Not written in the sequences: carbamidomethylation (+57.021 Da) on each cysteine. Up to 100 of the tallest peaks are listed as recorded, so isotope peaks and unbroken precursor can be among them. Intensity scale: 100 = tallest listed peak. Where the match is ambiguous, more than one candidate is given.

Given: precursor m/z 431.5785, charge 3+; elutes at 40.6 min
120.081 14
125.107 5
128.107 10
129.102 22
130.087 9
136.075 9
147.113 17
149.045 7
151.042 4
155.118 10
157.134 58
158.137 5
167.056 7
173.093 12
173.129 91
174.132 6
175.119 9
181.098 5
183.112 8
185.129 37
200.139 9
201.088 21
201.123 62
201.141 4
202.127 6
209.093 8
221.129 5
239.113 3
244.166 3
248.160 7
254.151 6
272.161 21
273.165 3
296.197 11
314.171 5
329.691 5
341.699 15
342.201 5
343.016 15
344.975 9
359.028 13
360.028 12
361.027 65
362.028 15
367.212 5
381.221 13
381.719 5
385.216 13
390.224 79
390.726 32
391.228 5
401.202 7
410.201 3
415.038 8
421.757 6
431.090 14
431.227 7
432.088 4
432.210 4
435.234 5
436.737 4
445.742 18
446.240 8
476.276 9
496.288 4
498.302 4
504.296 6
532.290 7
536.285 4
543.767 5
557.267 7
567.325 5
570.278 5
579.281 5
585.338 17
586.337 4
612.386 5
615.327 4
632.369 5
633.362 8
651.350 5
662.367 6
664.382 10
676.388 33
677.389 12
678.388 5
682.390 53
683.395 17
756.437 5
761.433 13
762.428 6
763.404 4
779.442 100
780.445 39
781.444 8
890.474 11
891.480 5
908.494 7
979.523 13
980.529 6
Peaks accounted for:
147.113	y1 +K
248.160	y2 +T
385.216	y3 +H
498.302	y4 +L
585.338	y5 +S
682.390	y6 +P
341.699	y6++
779.442	y7 +P
390.224	y7++
979.523	y9 +AQ[Deamidated]
201.123	b2 +LS
129.102	y1-H2O
130.087	y1-NH3
367.212	y3-H2O
567.325	y5-H2O
664.382	y6-H2O
761.433	y7-H2O
381.221	y7-H2O++
890.474	y8-H2O
445.742	y8-H2O++
183.112	b2-H2O
296.197	b3-H2O
173.129	a2
157.134	internal LA-CO
173.093	internal AQ[Deamidated]-CO
185.129	internal LA
201.088	internal AQ[Deamidated]
239.113	internal HT
254.151	internal SLA-H2O
272.161	internal SLA
314.171	internal LAQ[Deamidated]
401.202	internal SLAQ[Deamidated]
435.234	internal PSLH
532.290	internal PPSLH
536.285	internal PSLHT
158.137	internal LA-CO M+1
174.132	a2 M+1
202.127	b2 M+1
273.165	internal SLA M+1
342.201	y6++ M+1
381.719	y7-H2O++ M+1
390.726	y7++ M+1
391.228	y7++ M+2
446.240	y8-H2O++ M+1
586.337	y5 M+1
683.395	y6 M+1
780.445	y7 M+1
781.444	y7 M+2
891.480	y8-H2O M+1
980.529	y9 M+1
Best match: LSLAQ[Deamidated]PPSLHTK [secure]
PTMs: deamidation on Q5
Molecular formula: C58H97N15O18
Calculated mass: 1291.7136 Da
Mass error: +0.1 ppm
Backbone bonds with an ion: 9 of 11
Order not shown by the fragments: L1-S2, A4-Q5

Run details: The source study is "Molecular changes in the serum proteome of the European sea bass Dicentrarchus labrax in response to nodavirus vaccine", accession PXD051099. Organism(s): Dicentrarchus labrax. Experimental condition: material: blood serum. Proteolysis was carried out with trypsin. The data come from Orbitrap Exploris 480.